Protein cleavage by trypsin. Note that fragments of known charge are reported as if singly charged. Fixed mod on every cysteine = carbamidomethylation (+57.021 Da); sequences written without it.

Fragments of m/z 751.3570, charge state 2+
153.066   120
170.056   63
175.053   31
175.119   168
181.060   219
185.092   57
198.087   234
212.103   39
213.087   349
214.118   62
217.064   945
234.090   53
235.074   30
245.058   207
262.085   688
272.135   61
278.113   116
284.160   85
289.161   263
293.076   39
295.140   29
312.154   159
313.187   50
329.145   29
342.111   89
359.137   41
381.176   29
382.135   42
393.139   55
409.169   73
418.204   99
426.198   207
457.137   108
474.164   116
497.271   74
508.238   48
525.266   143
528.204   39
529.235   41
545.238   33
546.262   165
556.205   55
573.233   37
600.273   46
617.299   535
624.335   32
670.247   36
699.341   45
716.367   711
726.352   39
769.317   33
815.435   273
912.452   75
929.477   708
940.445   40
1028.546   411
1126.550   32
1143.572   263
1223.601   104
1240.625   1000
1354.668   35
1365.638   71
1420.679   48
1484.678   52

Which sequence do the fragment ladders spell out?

For the precursor at m/z 751.3570 in charge state 2+, the neutral mass is 1500.699 Da.

y series from the C-terminal end, starting value H2O + H+ (19.018):
y1 175.119: +156.101 = R
y2 289.161: +114.042 = N
y3 418.204: +129.043 = E
y4 546.262: +128.058 = Q
y5 617.299: +71.037 = A
y6 716.367: +99.068 = V
y7 815.435: +99.068 = V
y8 929.477: +114.042 = N
y9 1028.546: +99.069 = V
y10 1143.572: +115.026 = D
y11 1240.625: +97.053 = P
y12 1354.668: +114.043 = N
Last y ion to MH+: 147.04 = M(+15.99)

b ions: N-terminus first, starting mass one proton (1.007):
b2 262.085: +261.078 = a gap (could be C(+57.02) + T, or M(+15.99) + N, in either order)
b3 359.137: +97.052 = P
b4 474.164: +115.027 = D
b5 573.233: +99.069 = V

The matching sequence is M(ox)NPDVNVVAQENR, which has a calculated mass of 1500.699 Da.

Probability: 99%
Annotation:
175.119	y1
185.092	internal-PD-CO
198.087	b2-CH4SO
212.103	internal-NP
213.087	internal-PD
214.118	internal-VN
234.090	a2
245.058	b2-NH3
262.085	b2
272.135	y2-NH3
289.161	y2
295.140	b3-CH4SO
312.154	internal-PDV
313.187	internal-VNV
329.145	internal-DVN
342.111	b3-NH3
359.137	b3
418.204	y3
426.198	internal-NPDV
457.137	b4-NH3
474.164	b4
525.266	internal-PDVNV
529.235	y4-NH3
545.238	a5
546.262	y4
556.205	b5-NH3
573.233	b5
600.273	y5-NH3
617.299	y5
624.335	internal-PDVNVV
670.247	b6-NH3
699.341	y6-NH3
716.367	y6
769.317	b7-NH3
815.435	y7
912.452	y8-NH3
929.477	y8
1028.546	y9
1126.550	y10-NH3
1143.572	y10
1223.601	y11-NH3
1240.625	y11
1354.668	y12